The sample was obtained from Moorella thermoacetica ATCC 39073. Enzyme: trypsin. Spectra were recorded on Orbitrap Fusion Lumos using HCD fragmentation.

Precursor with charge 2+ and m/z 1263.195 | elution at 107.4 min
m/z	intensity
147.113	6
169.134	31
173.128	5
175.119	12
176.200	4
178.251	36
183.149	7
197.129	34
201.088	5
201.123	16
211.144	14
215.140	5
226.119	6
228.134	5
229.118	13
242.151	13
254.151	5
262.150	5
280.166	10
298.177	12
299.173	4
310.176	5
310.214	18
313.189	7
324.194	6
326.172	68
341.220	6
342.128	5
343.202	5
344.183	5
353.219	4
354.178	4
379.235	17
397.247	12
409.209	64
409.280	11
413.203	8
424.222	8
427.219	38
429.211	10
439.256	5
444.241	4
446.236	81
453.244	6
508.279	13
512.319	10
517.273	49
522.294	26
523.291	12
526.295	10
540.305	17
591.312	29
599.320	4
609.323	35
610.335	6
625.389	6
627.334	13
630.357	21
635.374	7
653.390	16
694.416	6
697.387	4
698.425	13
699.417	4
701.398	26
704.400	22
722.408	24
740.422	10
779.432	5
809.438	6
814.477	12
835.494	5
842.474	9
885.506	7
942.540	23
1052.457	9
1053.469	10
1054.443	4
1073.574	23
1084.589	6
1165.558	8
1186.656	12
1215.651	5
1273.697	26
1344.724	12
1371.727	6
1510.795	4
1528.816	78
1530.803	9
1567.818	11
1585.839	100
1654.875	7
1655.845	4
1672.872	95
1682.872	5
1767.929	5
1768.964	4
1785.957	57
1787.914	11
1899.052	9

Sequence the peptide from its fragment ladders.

Precursor record: m/z 1263.195 | charge 2+ | neutral mass 2524.375 Da.

y series, C-terminal residue first, counted from water plus a proton (19.018):
y1 175.119: +156.101 = R
y2 262.150: +87.031 = S
y4 446.236: +184.086 = a gap that could be P + S
y5 517.273: +71.037 = A
y6 630.357: +113.084 = L/I
y7 701.398: +71.041 = A
y8 814.477: +113.079 = L/I
y9 885.506: +71.029 = A
y10 942.540: +57.034 = G
y11 1073.574: +131.034 = M
y12 1186.656: +113.082 = L/I
y13 1273.697: +87.041 = S
y14 1344.724: +71.027 = A
y16 1528.816: +184.092 = a gap that could be P + S
y17 1585.839: +57.023 = G
y18 1672.872: +87.033 = S
y19 1785.957: +113.085 = L/I
y20 1899.052: +113.095 = L/I
Between the last y ion and the whole peptide (MH+): 626.33 = unidentified residues

For the b series, read from the N-terminus and start from a proton (1.007):
b2 201.123: +200.116 = a gap that could be L/I + S, or T + V
b3 298.177: +97.054 = P
b4 397.247: +99.070 = V
b5 526.295: +129.048 = E
b6 627.334: +101.039 = T
b7 740.422: +113.088 = L/I

That gives {200.116}PVETLLSG{184.092}ASLMGALALA{184.086}SR; these steps do not settle the rest. Each L may be isoleucine.

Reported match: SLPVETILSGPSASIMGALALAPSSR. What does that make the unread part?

200.116 Da is SL, whose residues add up to 200.116.
184.092 Da is PS, whose residues add up to 184.085.
184.086 Da is PS, whose residues add up to 184.085.
The whole peptide comes to 2524.357 Da, against 2524.375 measured.

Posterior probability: 90%
Fragment annotation:
y1 175.12
y2 262.15
y4 446.24
y5 517.27
y6 630.36
y7 701.40
y8 814.48
y9 885.51
y10 942.54
y11 1073.57
y12 1186.66
y13 1273.70
y14 1344.72
y16 1528.82
y17 1585.84
y18 1672.87
y19 1785.96
y20 1899.05
b2 201.12
b3 298.18
b4 397.25
b5 526.30
b6 627.33
b7 740.42
y4-NH3 429.21
y16-H2O 1510.80
y17-H2O 1567.82
y18-H2O 1654.88
y18-NH3 1655.85
y19-H2O 1767.93
b3-H2O 280.17
b4-H2O 379.24
b5-H2O 508.28
b6-H2O 609.32
b7-H2O 722.41
b8-H2O 835.49
a2 173.13
int(PV-CO) 169.13
int(LP-CO) 183.15
int(PV) 197.13
int(LP) 211.14
int(TI) 215.14
int(VE) 229.12
int(GAL) 242.15
int(LPV) 310.21
int(GALA) 313.19
int(PVE) 326.17
int(ETI) 344.18
int(ALAP) 353.22
int(PVET) 427.22
int(LPVE) 439.26
int(PVETI) 540.31
int(PVETIL) 653.39